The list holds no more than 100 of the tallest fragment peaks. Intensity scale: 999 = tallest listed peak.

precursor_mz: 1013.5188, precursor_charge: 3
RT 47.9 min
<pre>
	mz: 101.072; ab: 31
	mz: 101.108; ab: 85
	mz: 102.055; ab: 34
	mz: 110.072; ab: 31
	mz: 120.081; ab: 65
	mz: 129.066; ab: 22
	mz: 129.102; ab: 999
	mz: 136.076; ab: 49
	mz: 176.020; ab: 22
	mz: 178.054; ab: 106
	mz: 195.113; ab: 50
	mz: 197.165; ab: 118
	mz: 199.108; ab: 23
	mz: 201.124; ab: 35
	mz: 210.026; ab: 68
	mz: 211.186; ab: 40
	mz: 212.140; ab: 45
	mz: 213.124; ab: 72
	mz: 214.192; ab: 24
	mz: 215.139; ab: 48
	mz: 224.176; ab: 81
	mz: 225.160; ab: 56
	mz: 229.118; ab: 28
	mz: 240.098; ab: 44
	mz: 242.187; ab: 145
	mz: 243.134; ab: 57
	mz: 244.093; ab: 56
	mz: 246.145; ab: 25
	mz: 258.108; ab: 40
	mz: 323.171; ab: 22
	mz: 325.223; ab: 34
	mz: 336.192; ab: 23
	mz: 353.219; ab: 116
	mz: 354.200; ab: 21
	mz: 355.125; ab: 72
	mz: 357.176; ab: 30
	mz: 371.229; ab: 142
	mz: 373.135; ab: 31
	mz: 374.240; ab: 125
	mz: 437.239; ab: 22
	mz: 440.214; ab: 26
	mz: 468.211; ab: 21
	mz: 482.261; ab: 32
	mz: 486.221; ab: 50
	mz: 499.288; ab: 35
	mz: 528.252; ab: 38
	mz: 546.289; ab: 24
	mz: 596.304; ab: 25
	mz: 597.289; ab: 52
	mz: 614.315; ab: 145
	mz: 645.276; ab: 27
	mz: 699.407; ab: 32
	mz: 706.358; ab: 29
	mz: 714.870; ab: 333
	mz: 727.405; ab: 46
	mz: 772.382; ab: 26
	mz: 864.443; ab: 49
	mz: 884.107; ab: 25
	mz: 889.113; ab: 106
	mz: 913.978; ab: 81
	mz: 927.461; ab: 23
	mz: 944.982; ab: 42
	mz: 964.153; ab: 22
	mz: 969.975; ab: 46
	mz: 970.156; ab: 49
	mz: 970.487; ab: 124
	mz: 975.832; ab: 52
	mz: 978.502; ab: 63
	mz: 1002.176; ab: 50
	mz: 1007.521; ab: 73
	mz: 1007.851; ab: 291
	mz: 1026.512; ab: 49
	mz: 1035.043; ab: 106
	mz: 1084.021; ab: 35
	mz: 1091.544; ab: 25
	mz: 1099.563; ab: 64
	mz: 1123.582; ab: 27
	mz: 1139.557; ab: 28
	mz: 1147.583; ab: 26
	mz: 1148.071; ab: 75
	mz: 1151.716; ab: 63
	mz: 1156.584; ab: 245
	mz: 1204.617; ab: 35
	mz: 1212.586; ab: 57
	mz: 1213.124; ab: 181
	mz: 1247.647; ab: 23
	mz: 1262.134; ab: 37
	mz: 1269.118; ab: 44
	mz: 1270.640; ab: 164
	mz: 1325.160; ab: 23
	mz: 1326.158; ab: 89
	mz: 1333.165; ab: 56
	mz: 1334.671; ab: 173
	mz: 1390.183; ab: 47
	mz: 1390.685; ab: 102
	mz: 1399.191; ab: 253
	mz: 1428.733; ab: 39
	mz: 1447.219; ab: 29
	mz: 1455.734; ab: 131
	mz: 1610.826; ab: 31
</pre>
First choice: KLEQDINELEVALDNANRARAEGDKNL
Confidence: 90%
Chemical formula: C126H212N40O47; Mass error: -2.7 ppm; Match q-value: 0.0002
Matched peaks:
714.87: y13++
1007.85: prec-NH3+++
1399.19: y25++
1156.58: y21++
1213.12: y22++
1334.67: y24++
1270.64: y23++
614.32: b5
242.19: b2
371.23: b3
1455.73: y26++
374.24: y3
970.49: b8
353.22: b3-H2O
1035.04: y19++
1390.69: y25-NH3++
1326.16: y24-NH3++
101.11: a1
224.18: b2-H2O
913.98: y17++
1148.07: y21-NH3++
1007.52: prec-H2O+++
355.13: EQD-H2O internal
1099.56: y20++
978.50: y18++
243.13: LE internal
1333.17: b24++
244.09: QD internal
225.16: b2-NH3
597.29: b5-NH3
486.22: LEQD internal
864.44: y16++
215.14: LE-CO internal
1390.18: y25-H2O++
727.41: b6
240.10: EQ-H2O internal
258.11: EQ internal
1428.73: y13
1262.13: y23-NH3++
1204.62: y22-NH3++
499.29: b4
102.06: immonium E
699.41: a6
482.26: b4-NH3
373.14: EQD internal
101.07: immonium Q
1610.83: b14
357.18: QDI internal
1447.22: y26-NH3++
706.36: y13-NH3++
229.12: y2-NH3
1147.58: y21-H2O++
772.38: y14++
596.30: b5-H2O
246.15: y2
214.19: a2
546.29: y5
354.20: b3-NH3

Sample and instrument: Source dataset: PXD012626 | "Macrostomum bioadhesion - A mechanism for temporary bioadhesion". The sample was sourced from Macrostomum lignano. Experimental condition: strain: DV1; material: tail tissue; extract: deglycosylated. Cleavage enzyme: Lys-N. Precursors were fragmented using HCD; instrument: Q Exactive.